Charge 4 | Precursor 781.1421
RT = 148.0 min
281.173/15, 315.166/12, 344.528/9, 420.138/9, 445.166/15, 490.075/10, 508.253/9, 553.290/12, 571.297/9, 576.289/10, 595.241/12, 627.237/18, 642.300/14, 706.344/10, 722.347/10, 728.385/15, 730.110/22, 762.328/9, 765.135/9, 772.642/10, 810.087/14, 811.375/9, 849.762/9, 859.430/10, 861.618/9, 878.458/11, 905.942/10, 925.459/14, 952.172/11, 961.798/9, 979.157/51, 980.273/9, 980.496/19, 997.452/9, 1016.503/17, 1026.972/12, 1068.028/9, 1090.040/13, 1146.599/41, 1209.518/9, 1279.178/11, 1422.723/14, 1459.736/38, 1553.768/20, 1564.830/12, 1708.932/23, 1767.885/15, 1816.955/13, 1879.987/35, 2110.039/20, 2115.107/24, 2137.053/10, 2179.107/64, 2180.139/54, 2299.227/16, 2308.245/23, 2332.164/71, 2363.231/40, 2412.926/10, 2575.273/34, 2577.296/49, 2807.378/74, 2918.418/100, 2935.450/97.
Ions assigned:
- 315.166: b3
- 445.166: internal QNDS
- 576.289: y10-NH3²⁺
- 642.300: y11²⁺
- 706.344: y12²⁺
- 979.157: y26³⁺
- 997.452: b10-NH3
- 1146.599: y20²⁺
- 1459.736: y26-NH3²⁺
- 1879.987: y16
- 2115.107: y19-CH4SO
- 2179.107: y19
- 2299.227: y21-CH4SO
- 2363.231: y21
- 2807.378: y25
- 2918.418: y26-NH3
- 2935.450: y26
Matches:
#1 SVQNDSQAIAEVLNQLKDM[+15.9949]LANFRGSEK, 0.90
Calculated mass: 3120.5510 Da | Cleavages seen: 8 of 27 | Protein: Desmoplakin (DSP, P15924) | Residues: 711-738 | Species: Homo sapiens | Order not shown by the fragments: S1-V2, N4-Q7, A10-V12, L13-L16, D18-K28

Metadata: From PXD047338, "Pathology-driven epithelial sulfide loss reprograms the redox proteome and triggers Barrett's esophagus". The sample was obtained from Homo sapiens. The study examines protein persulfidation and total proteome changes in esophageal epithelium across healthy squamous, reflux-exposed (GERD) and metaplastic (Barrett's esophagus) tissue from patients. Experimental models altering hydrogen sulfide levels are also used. The digesting enzyme was trypsin. The mass spectrometer was timsTOF Pro 2.